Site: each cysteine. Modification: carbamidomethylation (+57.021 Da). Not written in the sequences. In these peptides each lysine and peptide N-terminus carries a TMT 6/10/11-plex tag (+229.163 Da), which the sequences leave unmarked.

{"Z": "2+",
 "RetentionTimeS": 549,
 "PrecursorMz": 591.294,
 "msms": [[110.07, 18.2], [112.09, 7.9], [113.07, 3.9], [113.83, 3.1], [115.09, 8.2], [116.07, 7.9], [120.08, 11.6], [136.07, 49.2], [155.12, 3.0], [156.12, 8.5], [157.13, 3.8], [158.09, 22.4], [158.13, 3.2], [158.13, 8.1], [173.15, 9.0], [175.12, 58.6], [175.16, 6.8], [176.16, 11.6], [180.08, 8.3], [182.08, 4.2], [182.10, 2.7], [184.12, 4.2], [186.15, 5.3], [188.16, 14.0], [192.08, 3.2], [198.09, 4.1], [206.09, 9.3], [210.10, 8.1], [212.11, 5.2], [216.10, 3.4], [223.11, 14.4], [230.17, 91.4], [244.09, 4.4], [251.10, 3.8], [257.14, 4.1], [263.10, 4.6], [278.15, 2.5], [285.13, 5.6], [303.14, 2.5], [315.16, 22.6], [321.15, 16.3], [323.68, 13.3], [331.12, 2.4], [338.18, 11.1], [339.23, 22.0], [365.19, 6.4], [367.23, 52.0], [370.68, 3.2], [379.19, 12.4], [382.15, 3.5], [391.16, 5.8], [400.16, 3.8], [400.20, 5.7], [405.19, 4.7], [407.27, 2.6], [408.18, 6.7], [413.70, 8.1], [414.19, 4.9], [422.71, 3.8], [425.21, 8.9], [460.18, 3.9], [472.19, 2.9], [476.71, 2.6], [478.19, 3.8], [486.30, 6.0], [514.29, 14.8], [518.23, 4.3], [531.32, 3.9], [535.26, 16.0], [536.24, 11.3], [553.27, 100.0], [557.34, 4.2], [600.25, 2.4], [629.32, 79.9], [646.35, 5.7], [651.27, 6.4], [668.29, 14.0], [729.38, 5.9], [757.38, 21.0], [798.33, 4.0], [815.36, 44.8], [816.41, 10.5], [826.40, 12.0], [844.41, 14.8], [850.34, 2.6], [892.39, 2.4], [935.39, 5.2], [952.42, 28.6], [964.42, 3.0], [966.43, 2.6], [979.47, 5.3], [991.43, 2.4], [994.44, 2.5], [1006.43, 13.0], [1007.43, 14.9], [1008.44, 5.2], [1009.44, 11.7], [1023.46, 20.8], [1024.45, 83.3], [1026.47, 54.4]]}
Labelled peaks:
175.12 → y1
338.18 → y2
425.21 → y3
553.27 → y4
668.29 → y5
815.36 → y6
408.18 → y6++
367.23 → b1
514.29 → b2
629.32 → b3
757.38 → b4
379.19 → b4++
844.41 → b5
422.71 → b5++
158.09 → y1-NH3
321.15 → y2-NH3
535.26 → y4-H2O
536.24 → y4-NH3
651.27 → y5-NH3
798.33 → y6-NH3
370.68 → b4-NH3++
826.40 → b5-H2O
413.70 → b5-H2O++
414.19 → b5-NH3++
339.23 → a1
486.30 → a2
729.38 → a4
816.41 → a5
198.09 → int QS-H2O
216.10 → int QS
223.11 → int SY-CO
244.09 → int DQ
251.10 → int SY
263.10 → int FD
331.12 → int DQS
391.16 → int FDQ
478.19 → int FDQS
110.07 → immonium H
112.09 → immonium R-NH3
120.08 → immonium F
136.07 → immonium Y
230.17 → whole tag
What it could be:
  HFDQSYR, almost certain
PTMs: only the fixed ones
Calculated monoisotopic mass: 1180.5828 Da
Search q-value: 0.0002
Neutral mass: 1180.573 Da

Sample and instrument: Protease: trypsin. Fragmentation by HCD.